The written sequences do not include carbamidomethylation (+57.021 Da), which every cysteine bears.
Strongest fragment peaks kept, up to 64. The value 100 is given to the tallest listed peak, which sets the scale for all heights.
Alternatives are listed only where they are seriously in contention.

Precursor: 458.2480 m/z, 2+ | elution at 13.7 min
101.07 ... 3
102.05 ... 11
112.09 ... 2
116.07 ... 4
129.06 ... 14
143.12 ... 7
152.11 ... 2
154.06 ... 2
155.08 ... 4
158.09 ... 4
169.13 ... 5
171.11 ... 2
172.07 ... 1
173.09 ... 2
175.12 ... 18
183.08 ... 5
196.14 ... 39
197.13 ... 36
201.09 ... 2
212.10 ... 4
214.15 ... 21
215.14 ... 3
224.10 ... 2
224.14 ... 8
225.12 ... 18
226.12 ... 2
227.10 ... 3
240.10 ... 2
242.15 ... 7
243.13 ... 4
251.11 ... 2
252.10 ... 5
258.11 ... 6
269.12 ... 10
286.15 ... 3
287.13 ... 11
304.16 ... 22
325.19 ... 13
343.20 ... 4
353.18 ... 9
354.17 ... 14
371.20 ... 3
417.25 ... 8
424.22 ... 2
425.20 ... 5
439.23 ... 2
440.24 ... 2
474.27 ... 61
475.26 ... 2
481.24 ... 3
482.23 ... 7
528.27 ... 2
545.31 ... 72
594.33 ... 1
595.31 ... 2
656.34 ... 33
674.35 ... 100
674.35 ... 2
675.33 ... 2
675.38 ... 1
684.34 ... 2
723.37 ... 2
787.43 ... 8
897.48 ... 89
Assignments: y1 +R 175.12, y2 +E 304.16, y3 +I 417.25, y4 +G 474.27, y5 +A 545.31, y6 +E 674.35, y7 +I 787.43, b2 +QI 242.15, b3 +E 371.20, y1-NH3 158.09, y2-H2O 286.15, y2-NH3 287.13, y5-NH3 528.27, y6-H2O 656.34, b2-H2O 224.14, b2-NH3 225.12, b3-H2O 353.18, b3-NH3 354.17, b4-H2O 424.22, b4-NH3 425.20, b5-H2O 481.24, b5-NH3 482.23, b6-H2O 594.33, b6-NH3 595.31, b7-H2O 723.37, a1 101.07, a2 214.15, a3 343.20, internal-AG 129.06, internal-GI-CO 143.12, internal-GI 171.11, internal-EA-CO 173.09, internal-EA-H2O 183.08, internal-EA 201.09, internal-IE-CO 215.14, internal-EAG-H2O 240.10, internal-IE 243.13, internal-EAG 258.11, immonium E 102.05, immonium R-NH3 112.09
Candidates: {"QIEAGIER": "high"}
Modifications: none
Theoretical neutral mass: 914.4821 Da
Share of listed intensity explained: 69%
Bond coverage: 7 of 7
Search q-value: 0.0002
Measured neutral mass: 914.481 Da
Residues the ladder does not order: none

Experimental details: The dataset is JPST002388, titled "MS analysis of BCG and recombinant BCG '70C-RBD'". Conditions of this sample: organism: Mycobacterium bovis BCG; medium: Sauton medium; extract: SDS-PAGE gel band, in-gel trypsin digest. Digestion: trypsin. MS used: TripleTOF 5600.